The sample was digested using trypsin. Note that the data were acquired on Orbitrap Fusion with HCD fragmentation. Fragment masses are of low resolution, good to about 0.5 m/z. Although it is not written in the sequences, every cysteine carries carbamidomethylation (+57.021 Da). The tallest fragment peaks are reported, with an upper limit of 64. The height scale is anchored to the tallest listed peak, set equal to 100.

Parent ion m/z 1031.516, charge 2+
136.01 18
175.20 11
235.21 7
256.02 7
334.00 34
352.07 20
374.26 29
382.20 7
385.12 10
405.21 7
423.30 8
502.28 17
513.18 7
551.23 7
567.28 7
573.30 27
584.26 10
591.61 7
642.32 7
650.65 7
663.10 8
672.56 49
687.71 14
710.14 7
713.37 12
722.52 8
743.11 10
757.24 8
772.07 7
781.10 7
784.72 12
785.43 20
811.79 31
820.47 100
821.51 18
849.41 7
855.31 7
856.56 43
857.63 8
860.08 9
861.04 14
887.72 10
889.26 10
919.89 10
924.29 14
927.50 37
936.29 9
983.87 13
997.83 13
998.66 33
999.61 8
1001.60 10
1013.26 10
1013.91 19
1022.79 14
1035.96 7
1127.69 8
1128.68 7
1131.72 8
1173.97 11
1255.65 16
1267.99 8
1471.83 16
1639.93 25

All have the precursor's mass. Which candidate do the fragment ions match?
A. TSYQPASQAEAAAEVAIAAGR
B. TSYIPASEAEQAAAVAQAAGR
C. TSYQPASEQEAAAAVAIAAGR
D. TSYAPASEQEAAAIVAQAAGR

Candidate D, TSYAPASEQEAAAIVAQAAGR.

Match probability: 0.99
Peak assignments: 820.47 y17^2 | 672.56 y7 | 856.56 y9 | 927.50 y10 | 334.00 b3-H2O | 998.66 y11 | 811.79 y17-H2O^2 | 374.26 y4 | 573.30 y6 or b6-H2O | 1639.93 y17 | 785.43 y8 | 352.07 b3 | 136.01 immonium Y | 502.28 y5 or b5-H2O | 1471.83 y15 | 1255.65 y13 | 1022.79 prec-H2O^2 | 175.20 y1 | 999.61 y11+i | 1127.69 y12 | 857.63 y9+i | 423.30 b4 | 772.07 y16^2 | 405.21 b4-H2O | 1128.68 y12+i